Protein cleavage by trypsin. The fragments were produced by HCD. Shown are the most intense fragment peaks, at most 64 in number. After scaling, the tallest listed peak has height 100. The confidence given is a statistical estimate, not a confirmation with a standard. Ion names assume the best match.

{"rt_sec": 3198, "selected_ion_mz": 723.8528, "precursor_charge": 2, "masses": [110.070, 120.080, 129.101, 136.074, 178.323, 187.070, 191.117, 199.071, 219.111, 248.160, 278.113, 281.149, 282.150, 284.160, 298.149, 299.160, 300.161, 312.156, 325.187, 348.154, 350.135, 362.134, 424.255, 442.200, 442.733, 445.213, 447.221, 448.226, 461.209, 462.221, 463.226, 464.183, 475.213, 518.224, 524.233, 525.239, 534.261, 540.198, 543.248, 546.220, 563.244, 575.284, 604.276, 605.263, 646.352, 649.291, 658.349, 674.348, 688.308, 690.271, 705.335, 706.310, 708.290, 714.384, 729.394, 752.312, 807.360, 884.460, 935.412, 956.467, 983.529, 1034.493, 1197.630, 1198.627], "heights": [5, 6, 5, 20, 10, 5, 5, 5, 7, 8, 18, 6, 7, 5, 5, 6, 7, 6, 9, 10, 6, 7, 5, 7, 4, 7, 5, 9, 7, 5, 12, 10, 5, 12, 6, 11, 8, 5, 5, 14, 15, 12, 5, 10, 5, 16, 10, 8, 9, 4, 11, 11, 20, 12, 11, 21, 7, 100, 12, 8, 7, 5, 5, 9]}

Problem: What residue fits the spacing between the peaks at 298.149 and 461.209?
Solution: The gap comes to 163.060. The residue that fits is tyrosine (Y), residue mass 163.063.

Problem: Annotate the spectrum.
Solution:
y8 884.460
imm. Y 136.074
b5 563.244
b5-NH3 546.220
int PVQVYA 658.349
b4 464.183
int PVQ 325.187
y4 461.209
y9 983.529
b3 350.135
b2 187.070
int VPVQ 424.255
imm. H 110.070
y3 298.149
y8 2+ 442.733

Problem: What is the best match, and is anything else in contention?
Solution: GEYNVPVQVYAAH (0.99)

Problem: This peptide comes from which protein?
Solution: Protein similar to CwfJ C-terminus 1-domain containing protein (AAT19DRAFT_15416, A0A2T0A774, Rhodotorula toruloides), residues 58 to 70; it is shared, with other genes numbering 1.

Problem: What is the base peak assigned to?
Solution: At m/z 884.460: y8, corresponding to the last 8 residues (PVQVYAAH), charge 1+.

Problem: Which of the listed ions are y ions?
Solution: y3, y4, y8 and y9.